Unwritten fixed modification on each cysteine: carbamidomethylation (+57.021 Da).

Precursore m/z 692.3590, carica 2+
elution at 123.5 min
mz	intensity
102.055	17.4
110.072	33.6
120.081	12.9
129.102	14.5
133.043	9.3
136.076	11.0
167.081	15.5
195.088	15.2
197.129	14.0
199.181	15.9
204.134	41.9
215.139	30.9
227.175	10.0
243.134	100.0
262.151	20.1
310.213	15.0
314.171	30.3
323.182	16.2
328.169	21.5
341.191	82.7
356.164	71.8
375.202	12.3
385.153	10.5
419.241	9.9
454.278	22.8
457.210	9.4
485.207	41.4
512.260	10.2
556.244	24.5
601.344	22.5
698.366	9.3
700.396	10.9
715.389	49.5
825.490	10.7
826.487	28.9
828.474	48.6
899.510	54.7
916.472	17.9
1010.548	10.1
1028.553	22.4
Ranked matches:
1. [Gln->pyro-Glu]-QMLEALNFLHGK 0.99
Modified residues: cyclisation to pyroglutamate on the N-terminus | Chemical formula: C63H98N16O17S | Monoisotopic mass: 1382.7017 Da | Error: +1.3 ppm | Protein match: Serine/threonine-protein kinase 10 (Stk10, O55098) | Organism: Mus musculus | Order not shown by the fragments: Q1-L3, G11-K12
Annotation:
m/z 102.055: immonium E
m/z 110.072: immonium H
m/z 120.081: immonium F
m/z 129.102: y1-H2O
m/z 195.088: HG internal
m/z 204.134: y2
m/z 215.139: LE-CO internal
m/z 243.134: LE internal
m/z 314.171: LEA internal
m/z 323.182: y3-H2O
m/z 328.169: a3
m/z 341.191: y3
m/z 356.164: b3
m/z 375.202: LNF internal
m/z 454.278: y4
m/z 457.210: a4
m/z 485.207: b4
m/z 512.260: NFLH internal
m/z 556.244: b5
m/z 601.344: y5
m/z 698.366: y6-NH3
m/z 715.389: y6
m/z 828.474: y7
m/z 899.510: y8
m/z 1010.548: y9-H2O
m/z 1028.553: y9

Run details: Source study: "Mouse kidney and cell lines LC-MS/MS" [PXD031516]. Sample source (organism): Mus musculus. The sample: genotype: wild type. Digestion protease: trypsin. Method used for fragmentation: HCD.